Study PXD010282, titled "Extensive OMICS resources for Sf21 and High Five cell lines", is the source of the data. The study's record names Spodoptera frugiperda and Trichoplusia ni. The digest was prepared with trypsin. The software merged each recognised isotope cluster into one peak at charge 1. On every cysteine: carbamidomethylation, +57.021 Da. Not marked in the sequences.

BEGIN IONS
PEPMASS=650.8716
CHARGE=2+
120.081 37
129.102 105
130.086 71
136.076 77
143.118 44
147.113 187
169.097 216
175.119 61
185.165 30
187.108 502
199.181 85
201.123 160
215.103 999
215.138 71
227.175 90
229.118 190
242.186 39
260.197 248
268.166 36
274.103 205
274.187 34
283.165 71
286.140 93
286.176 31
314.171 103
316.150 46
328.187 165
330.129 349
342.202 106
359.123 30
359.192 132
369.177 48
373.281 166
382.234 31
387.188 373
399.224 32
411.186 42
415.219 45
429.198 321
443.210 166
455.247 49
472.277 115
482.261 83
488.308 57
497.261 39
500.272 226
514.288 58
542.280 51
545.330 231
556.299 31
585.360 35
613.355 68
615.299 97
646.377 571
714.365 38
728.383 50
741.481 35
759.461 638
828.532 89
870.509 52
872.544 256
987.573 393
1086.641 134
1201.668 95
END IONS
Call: VDVDIITGDILK
Match confidence: confident
PTMs: none
Precursor mass error: +0.0 ppm
Matched intensity: 77%
Measured neutral mass: 1299.729 Da
Stretches of unproven order: none
Annotated peaks:
129.102 y1-H2O
130.086 y1-NH3
147.113 y1
187.108 a2
199.181 II-CO internal
201.123 DI-CO internal
215.103 b2
215.138 IT internal
227.175 II internal
229.118 DI internal
242.186 y2-H2O
260.197 y2
274.103 TGD internal
286.140 GDI internal
286.176 a3
314.171 b3
328.187 VDI internal
330.129 DVD internal
342.202 DII internal
373.281 y3
387.188 ITGD internal
399.224 GDIL internal
411.186 b4-H2O
429.198 b4
488.308 y4
514.288 a5
542.280 b5
545.330 y5
646.377 y6
759.461 y7
872.544 y8
987.573 y9
1086.641 y10
1201.668 y11